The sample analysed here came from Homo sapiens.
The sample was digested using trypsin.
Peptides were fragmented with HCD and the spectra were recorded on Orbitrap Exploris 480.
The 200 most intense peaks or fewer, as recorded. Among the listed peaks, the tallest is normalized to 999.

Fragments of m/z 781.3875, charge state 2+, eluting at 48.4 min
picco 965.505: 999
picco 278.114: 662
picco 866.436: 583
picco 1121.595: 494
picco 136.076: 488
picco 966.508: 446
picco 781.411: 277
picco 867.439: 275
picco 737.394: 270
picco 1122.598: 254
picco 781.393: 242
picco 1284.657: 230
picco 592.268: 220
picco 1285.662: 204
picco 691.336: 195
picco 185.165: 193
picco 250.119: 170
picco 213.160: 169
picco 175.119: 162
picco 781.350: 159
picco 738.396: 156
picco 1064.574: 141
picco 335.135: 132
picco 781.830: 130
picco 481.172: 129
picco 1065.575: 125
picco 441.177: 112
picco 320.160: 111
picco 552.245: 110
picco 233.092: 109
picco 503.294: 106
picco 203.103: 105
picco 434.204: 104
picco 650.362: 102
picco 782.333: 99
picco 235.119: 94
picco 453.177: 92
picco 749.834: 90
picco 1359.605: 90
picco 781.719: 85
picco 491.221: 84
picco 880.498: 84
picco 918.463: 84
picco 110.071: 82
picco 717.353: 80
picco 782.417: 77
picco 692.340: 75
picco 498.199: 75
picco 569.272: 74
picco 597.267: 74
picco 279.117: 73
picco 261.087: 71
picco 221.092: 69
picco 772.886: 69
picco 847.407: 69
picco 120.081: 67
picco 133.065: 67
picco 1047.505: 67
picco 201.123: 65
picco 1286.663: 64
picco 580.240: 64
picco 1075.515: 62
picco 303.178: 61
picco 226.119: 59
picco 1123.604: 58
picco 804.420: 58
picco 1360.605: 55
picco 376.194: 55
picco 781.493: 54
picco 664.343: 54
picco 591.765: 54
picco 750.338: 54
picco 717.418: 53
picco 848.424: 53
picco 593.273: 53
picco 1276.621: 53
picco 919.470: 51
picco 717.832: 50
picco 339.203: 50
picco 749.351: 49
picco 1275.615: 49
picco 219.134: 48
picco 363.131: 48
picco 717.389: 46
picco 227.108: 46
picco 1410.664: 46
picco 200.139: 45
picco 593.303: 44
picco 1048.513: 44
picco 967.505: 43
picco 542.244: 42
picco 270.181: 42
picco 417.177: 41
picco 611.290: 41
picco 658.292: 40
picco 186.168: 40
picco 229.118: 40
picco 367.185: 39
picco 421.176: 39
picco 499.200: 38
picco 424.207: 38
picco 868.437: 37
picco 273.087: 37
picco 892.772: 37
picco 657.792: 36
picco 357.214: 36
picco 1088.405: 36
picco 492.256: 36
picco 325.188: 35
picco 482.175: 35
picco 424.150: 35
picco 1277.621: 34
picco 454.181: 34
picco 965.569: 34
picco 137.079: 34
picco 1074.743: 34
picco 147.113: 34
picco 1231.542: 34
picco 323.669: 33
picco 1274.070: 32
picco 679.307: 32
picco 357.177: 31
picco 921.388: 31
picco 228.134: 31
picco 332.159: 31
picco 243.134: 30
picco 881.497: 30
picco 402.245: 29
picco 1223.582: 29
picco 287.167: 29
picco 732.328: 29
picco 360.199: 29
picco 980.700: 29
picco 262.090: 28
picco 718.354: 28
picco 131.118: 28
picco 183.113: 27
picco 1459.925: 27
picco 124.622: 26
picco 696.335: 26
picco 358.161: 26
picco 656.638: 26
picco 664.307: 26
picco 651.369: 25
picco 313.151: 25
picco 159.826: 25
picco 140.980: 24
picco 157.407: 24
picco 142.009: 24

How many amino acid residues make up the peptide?
13 amino acid residues.

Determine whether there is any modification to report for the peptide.
No.

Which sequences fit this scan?
YNYGVVESFTVQR
Estimated probability: 0.99

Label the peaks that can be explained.
120.081 → immonium F
136.076 → immonium Y
137.079 → immonium Y isotope
175.119 → y1+
183.113 → internal-TV-H2O
200.139 → internal-VQ-CO
201.123 → internal-TV
221.092 → internal-YG
228.134 → internal-VQ
229.118 → internal-VE
250.119 → a2+
261.087 → b2-NH3+
262.090 → b2-NH3+ isotope
278.114 → b2+
279.117 → b2+ isotope
303.178 → y2+
320.160 → internal-YGV
335.135 → internal-NYG
360.199 → y6-H2O++
402.245 → y3+
424.150 → b3-NH3+
434.204 → internal-NYGV
441.177 → b3+
481.172 → b4-NH3+
482.175 → b4-NH3+ isotope
498.199 → b4+
499.200 → b4+ isotope
503.294 → y4+
569.272 → a5+
580.240 → b5-NH3+
597.267 → b5+
650.362 → y5+
651.369 → y5+ isotope
679.307 → b6-NH3+
691.336 → y12-NH3++
696.335 → b6+
737.394 → y6+
738.396 → y6+ isotope
848.424 → y7-H2O+
866.436 → y7+
867.439 → y7+ isotope
868.437 → y7+ 2nd isotope
965.505 → y8+
966.508 → y8+ isotope
967.505 → y8+ 2nd isotope
1064.574 → y9+
1065.575 → y9+ isotope
1121.595 → y10+
1122.598 → y10+ isotope
1123.604 → y10+ 2nd isotope
1284.657 → y11+
1285.662 → y11+ isotope
1286.663 → y11+ 2nd isotope

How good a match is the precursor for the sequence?
Compared with the calculated m/z (781.3859), the error amounts to +2.0 ppm.

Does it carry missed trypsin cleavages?
Zero missed sites.

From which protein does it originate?
HLA class II histocompatibility antigen, DR beta 4 chain (HLA-DRB4, P13762), residues 110 to 122.

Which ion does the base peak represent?
The peak at m/z 965.505 comes from y8+, that is, the last 8 residues (VESFTVQR), charge 1+.